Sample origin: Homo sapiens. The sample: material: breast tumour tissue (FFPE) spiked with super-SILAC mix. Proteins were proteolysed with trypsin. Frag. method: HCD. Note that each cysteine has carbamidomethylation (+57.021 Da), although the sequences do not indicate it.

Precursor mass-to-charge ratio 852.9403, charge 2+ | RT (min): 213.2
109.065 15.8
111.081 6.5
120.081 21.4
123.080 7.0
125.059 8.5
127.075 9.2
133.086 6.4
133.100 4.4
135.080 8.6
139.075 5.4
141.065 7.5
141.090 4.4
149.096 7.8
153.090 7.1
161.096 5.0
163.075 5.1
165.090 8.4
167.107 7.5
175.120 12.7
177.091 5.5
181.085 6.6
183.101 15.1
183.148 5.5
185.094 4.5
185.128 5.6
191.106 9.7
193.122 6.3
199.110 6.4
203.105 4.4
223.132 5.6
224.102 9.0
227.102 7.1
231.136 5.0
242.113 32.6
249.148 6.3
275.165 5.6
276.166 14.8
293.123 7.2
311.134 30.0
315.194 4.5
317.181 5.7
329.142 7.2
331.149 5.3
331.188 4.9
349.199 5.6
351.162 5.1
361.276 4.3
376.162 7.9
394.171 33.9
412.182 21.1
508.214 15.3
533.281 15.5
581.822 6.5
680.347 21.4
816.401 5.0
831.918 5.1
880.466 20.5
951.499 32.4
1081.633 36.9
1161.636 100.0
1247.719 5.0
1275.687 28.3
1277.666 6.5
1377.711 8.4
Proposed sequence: [+43.0058]-PTSTNPIASIFAWTR
Estimated probability: 99%
Other candidates: none
Mods: carbamylation on the N-terminus; Share of listed intensity explained: 50%; Cleavages seen: 11 of 14; Source protein: Isocitrate dehydrogenase [NADP], mitochondrial (IDH2, P48735); Precursor neutral mass: 1703.866 Da; Stretches of unproven order: P6-I7, S9-I10, A12-W13
Fragment annotation: {"1161.636": "y10+", "242.113": "b2+", "951.499": "y8+", "311.134": "b3-H2O+", "1275.687": "y11+", "120.081": "imm. F", "680.347": "y5+", "412.182": "b4-H2O+", "880.466": "y7+", "533.281": "y4+", "276.166": "y2+", "175.120": "y1+", "224.102": "b2-H2O+", "141.065": "b1+", "329.142": "b3+", "185.128": "int(IA)"}